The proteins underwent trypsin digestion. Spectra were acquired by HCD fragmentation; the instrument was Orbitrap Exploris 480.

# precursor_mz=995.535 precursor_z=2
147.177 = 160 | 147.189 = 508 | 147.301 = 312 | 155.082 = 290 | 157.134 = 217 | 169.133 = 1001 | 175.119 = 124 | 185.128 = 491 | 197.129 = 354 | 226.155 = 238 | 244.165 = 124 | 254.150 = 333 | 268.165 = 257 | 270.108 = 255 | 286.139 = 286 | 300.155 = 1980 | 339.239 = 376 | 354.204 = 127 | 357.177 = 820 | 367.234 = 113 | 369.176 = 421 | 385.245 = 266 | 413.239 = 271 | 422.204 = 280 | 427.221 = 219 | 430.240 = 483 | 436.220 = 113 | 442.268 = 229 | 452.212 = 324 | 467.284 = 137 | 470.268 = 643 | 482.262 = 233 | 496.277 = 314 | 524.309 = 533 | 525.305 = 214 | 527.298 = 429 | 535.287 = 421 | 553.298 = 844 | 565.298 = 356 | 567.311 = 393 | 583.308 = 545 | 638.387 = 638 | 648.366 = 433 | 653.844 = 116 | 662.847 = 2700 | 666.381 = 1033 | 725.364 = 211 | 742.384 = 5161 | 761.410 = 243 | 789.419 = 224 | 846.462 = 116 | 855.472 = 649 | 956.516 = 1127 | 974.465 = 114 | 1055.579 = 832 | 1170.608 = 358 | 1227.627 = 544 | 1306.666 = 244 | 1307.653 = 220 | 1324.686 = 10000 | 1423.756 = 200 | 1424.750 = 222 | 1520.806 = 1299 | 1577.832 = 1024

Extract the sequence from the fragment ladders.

Precursor m/z = 995.535, charge = 2+, neutral mass = 1989.055 Da.

y series, reading in from the C-terminus, initial value water plus a proton (19.018):
y1 175.119: +156.101 = R
y? 430.240: +255.121 = a gap (residues unknown)
y? 742.384: +312.144 = a gap (residues unknown)
y? 855.472: +113.088 = L/I
y? 956.516: +101.044 = T
y? 1055.579: +99.063 = V
y? 1170.608: +115.029 = D
y? 1227.627: +57.019 = G
y? 1324.686: +97.059 = P
y? 1423.756: +99.070 = V
y? 1520.806: +97.050 = P
y? 1577.832: +57.026 = G
Interval from the last y ion to the full peptide (MH+): 412.23 = a gap (residues unknown)

Starting from a proton (1.007), the b series reads from the N-terminus:
b2 185.128: +184.121 = a mass that would fit A + L/I
b3 300.155: +115.027 = D
b4 413.239: +113.084 = L/I
b6 567.311: +154.072 = a mass that would fit G + P
b7 666.381: +99.070 = V

Putting the steps together: [184.121 Da]DLGPVPGDVTL[312.144 Da][255.121 Da]R. This is not a full sequence. L is written for L/I.

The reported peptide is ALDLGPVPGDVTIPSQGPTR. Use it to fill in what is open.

- AL: calculated 184.121, observed 184.121
- PSQ: calculated 312.143, observed 312.144
- GPT: calculated 255.122, observed 255.121
The whole peptide comes to 1989.053 Da, against 1989.055 measured.

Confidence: 99%
Fragment annotation:
int(GP) 155.082
a2 157.134
int(PV-CO) 169.133
y1 175.119
b2 185.128
int(PV) 197.129
int(GPV) 254.150
int(LGP) 268.165
int(PGD) 270.108
int(DLG) 286.139
b3 300.155
int(LGPV) 367.234
int(VPGD) 369.176
a4 385.245
b4 413.239
y4 430.240
int(PVPGDV) 565.298
b6 567.311
int(PGDVTI) 583.308
a7 638.387
b7-H2O 648.366
y13-H2O++ 653.844
y13++ 662.847
b7 666.381
y7-NH3 725.364
y7 742.384
y16++ 789.419
y8 855.472
y9 956.516
y10 1055.579
y11 1170.608
y12 1227.627
y13-H2O 1306.666
y13-NH3 1307.653
y13 1324.686
y14 1423.756
y14 isotope 1424.750
y15 1520.806
y16 1577.832